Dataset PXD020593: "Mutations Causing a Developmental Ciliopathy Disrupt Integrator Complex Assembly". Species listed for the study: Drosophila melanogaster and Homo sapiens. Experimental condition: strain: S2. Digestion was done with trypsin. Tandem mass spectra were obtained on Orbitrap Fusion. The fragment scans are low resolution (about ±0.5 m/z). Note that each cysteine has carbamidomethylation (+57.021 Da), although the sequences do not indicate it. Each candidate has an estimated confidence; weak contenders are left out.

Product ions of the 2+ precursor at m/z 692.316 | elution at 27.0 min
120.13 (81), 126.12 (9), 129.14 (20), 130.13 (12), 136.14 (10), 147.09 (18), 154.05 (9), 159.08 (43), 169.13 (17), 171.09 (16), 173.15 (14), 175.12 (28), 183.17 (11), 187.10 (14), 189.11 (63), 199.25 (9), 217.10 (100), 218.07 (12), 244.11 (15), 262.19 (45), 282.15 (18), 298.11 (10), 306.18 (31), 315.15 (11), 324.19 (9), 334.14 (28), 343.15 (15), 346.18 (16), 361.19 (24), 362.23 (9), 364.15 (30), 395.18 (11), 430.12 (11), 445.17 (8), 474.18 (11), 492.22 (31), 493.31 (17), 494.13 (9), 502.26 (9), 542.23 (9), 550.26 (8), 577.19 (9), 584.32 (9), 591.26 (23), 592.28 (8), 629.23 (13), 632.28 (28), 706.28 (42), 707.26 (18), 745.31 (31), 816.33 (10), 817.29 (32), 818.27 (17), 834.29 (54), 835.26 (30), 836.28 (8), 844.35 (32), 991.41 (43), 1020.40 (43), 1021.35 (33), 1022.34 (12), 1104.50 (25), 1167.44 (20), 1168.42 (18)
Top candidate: SEFWQDVMVDK [secure]
PTMs: none
Molecular formula: C62H90N14O20S
Matched intensity: 64%
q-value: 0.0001
Source protein: ATP-dependent DNA helicase II subunit 2 (ku80, L0CQ20)
Position in protein: 649-659
Organism: Drosophila melanogaster
Marked peaks:
| m/z | ion |
|---|---|
| 147.09 | y1 |
| 262.19 | y2 |
| 361.19 | y3 |
| 492.22 | y4 |
| 591.26 | y5 |
| 706.28 | y6 |
| 834.29 | y7 |
| 1020.40 | y8 |
| 1167.44 | y9 |
| 584.32 | y9(2+) |
| 217.10 | b2 |
| 364.15 | b3 |
| 550.26 | b4 |
| 129.14 | y1-H2O |
| 244.11 | y2-H2O |
| 343.15 | y3-H2O |
| 474.18 | y4-H2O |
| 816.33 | y7-H2O |
| 817.29 | y7-NH3 |
| 346.18 | b3-H2O |
| 1104.50 | b9-H2O |
| 189.11 | a2 |
| 120.13 | imm(F) |
| 159.08 | imm(W) |
| 362.23 | y3 iso1 |
| 592.28 | y5 iso1 |
| 707.26 | y6 iso1 |
| 818.27 | y7-NH3 iso1 |
| 835.26 | y7 iso1 |
| 1021.35 | y8 iso1 |
| 1168.42 | y9 iso1 |